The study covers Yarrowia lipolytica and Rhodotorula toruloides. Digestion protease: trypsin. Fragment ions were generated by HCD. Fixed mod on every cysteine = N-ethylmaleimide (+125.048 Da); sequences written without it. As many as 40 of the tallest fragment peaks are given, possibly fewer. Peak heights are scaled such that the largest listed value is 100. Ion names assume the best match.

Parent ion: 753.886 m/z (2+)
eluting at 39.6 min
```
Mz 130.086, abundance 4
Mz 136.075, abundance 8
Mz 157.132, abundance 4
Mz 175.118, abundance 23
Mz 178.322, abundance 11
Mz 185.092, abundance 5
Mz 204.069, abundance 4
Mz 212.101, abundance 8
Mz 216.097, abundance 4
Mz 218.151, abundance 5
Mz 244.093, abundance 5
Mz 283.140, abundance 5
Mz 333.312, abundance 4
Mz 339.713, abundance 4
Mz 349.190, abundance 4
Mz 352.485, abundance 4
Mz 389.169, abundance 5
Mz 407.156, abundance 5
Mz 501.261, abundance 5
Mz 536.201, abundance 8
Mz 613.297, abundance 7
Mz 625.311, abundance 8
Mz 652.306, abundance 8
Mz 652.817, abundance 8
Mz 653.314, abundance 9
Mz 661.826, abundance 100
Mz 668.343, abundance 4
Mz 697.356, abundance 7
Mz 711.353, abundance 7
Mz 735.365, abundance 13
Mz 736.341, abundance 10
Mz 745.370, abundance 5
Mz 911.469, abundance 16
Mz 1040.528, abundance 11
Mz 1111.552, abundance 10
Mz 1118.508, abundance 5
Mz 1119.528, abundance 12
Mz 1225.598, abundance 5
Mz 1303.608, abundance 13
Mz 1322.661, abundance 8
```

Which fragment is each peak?
175.118 -> y1, 711.353 -> y6, 911.469 -> y8, 1040.528 -> y9, 1111.552 -> y10, 1225.598 -> y11, 613.297 -> y11²⁺, 1322.661 -> y12, 661.826 -> y12²⁺, 697.356 -> y13²⁺, 652.817 -> y12-H2O²⁺, 653.314 -> y12-NH3²⁺, 157.132 -> a2, 745.370 -> precursor-NH3²⁺, 212.101 -> internal-PN, 283.140 -> internal-APN

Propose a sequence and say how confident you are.
  LAPNAESLNDVAHR (prob. 0.99)